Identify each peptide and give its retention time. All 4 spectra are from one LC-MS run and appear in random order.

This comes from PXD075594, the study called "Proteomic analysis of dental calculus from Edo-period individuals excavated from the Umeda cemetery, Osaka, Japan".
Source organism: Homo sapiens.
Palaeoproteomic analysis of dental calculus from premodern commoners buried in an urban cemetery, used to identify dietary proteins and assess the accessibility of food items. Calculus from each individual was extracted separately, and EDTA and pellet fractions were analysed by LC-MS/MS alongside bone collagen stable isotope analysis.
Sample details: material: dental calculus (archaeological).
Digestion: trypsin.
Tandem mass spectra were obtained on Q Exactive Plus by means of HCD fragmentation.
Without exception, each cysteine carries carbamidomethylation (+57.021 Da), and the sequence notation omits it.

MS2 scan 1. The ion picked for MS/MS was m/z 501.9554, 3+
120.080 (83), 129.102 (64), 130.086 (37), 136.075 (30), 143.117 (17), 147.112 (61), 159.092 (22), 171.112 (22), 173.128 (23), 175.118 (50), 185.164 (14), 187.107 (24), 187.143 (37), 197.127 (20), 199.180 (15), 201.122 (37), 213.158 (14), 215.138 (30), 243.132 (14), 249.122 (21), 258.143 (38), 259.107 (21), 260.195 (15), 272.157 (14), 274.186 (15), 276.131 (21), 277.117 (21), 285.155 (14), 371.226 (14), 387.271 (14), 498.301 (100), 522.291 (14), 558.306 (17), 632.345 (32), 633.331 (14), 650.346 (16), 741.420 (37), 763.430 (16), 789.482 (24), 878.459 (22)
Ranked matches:
#1 ELVRKDLQN(+0.98)FLK: 0.95
Peak annotations:
y1 +K 147.112
y2 +L 260.195
y4 +N(+0.98)F 522.291
y5 +Q 650.346
y6 +L 763.430
y7 +D 878.459
b2 +EL 243.132
b4 +VR 498.301
b6 +KD 741.420
y1-H2O 129.102
y1-NH3 130.086
a2 215.138
internal LV-CO 185.164
internal LV 213.158
imm. F 120.080
Elution time: 84.4 minutes

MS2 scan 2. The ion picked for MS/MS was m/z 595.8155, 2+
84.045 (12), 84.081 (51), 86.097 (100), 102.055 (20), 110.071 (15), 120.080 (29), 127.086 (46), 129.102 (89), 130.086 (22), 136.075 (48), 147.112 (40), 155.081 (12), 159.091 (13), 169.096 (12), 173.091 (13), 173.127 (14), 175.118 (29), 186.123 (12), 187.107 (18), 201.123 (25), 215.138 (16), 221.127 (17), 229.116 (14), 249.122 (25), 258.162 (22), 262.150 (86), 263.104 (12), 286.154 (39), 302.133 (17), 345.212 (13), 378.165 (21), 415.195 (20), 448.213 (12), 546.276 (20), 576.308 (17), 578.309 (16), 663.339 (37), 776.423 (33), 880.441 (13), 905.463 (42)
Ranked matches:
#1 VWELSKAN(+0.98)SR: 0.90
Peak annotations:
y1 +R 175.118
y2 +S 262.150
y4 +AN(+0.98) 448.213
y5 +K 576.308
y6 +S 663.339
y7 +L 776.423
y8 +E 905.463
y9^2 +W 546.276
b2 +VW 286.154
b3 +E 415.195
a2 258.162
internal LS-CO 173.127
internal LS 201.123
imm. E-H2O 84.045
imm. K-NH3 84.081
imm. L/I 86.097
imm. E 102.055
imm. W 159.091
Elution time: 38.8 minutes

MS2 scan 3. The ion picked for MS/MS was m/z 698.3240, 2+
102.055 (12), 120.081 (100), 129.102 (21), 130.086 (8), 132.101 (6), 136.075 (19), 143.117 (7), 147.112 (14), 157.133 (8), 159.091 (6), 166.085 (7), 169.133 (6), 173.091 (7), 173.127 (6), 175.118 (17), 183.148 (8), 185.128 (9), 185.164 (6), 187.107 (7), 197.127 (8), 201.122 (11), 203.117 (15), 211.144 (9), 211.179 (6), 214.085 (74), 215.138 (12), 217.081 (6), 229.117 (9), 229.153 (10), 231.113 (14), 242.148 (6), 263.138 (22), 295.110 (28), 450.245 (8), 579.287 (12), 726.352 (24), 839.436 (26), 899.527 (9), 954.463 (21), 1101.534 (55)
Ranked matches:
#1 FM(+15.99)FDLFQ(+0.98)QFR: 0.95
Peak annotations:
y1 +R 175.118
y3 +QF 450.245
y4 +Q(+0.98) 579.287
y5 +F 726.352
y6 +L 839.436
y7 +D 954.463
y8 +F 1101.534
b2 +FM(+15.99) 295.110
b2-CH4SO 231.113
internal DL-CO 201.122
internal DL 229.117
imm. F 120.081
Elution time: 119.4 minutes

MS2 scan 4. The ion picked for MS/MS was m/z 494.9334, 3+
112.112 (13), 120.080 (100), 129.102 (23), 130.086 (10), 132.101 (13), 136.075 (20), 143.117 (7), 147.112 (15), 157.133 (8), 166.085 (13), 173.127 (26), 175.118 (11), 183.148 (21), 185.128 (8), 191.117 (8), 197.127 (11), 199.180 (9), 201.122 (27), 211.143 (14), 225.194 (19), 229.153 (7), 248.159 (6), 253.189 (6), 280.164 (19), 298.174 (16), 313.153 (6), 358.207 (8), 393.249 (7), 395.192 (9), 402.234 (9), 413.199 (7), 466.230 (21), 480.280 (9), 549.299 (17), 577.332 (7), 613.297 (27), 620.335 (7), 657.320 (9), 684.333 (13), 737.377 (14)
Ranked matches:
#1 LSPLSISTAFAM(+15.99)TK: 0.99
Peak annotations:
y1 +K 147.112
y2 +T 248.159
y3 +M(+15.99) 395.192
y4 +A 466.230
y5 +F 613.297
y6 +A 684.333
b2 +LS 201.122
b3 +P 298.174
y1-H2O 129.102
y1-NH3 130.086
y4-CH4SO 402.234
y5-CH4SO 549.299
y6-CH4SO 620.335
b3-H2O 280.164
b4-H2O 393.249
b5-H2O 480.280
a2 173.127
internal PL-CO 183.148
internal PL 211.143
imm. F 120.080
Elution time: 103.0 minutes